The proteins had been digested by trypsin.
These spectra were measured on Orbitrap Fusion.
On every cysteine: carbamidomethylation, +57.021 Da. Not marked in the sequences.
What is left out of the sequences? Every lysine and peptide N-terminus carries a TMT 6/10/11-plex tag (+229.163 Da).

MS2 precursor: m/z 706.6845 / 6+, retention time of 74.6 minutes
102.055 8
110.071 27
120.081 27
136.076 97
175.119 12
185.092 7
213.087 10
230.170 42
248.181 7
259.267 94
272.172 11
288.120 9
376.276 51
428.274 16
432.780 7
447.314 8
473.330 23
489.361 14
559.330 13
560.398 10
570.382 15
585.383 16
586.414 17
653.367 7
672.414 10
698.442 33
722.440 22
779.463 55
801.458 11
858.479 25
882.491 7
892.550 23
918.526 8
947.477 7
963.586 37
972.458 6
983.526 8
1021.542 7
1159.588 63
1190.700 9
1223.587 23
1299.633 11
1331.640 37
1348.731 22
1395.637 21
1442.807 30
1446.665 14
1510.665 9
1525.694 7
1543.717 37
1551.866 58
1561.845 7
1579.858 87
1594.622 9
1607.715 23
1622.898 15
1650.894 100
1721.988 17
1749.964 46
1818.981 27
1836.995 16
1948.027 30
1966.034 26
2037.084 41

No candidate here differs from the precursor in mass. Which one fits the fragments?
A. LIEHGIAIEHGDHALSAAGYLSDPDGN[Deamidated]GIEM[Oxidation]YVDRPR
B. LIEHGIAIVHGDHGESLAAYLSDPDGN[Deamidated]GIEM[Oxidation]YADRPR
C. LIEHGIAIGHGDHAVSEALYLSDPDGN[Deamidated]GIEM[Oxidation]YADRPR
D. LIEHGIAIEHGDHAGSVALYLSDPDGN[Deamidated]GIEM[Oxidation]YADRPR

C.

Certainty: 95%
Explained peaks: 102.055 -> imm(E); 110.071 -> imm(H); 136.076 -> imm(Y); 175.119 -> y1; 185.092 -> int(DP-CO); 213.087 -> int(DP); 230.170 -> tag ion; 272.172 -> y2; 288.120 -> int(SEA); 428.274 -> y3; 585.383 -> b3; 722.440 -> b4; 779.463 -> b5; 892.550 -> b6; 963.586 -> b7; 983.526 -> b17^2+; 1159.588 -> y10-CH4SO; 1223.587 -> y10; 1331.640 -> y12-CH4SO; 1395.637 -> y12; 1442.807 -> b12; 1446.665 -> y13-CH4SO; 1510.665 -> y13; 1543.717 -> y14-CH4SO; 1551.866 -> a13; 1561.845 -> b13-H2O; 1579.858 -> b13; 1607.715 -> y14; 1622.898 -> a14; 1650.894 -> b14; 1749.964 -> b15; 1818.981 -> b16-H2O; 1836.995 -> b16; 1948.027 -> b17-H2O; 1966.034 -> b17; 2037.084 -> b18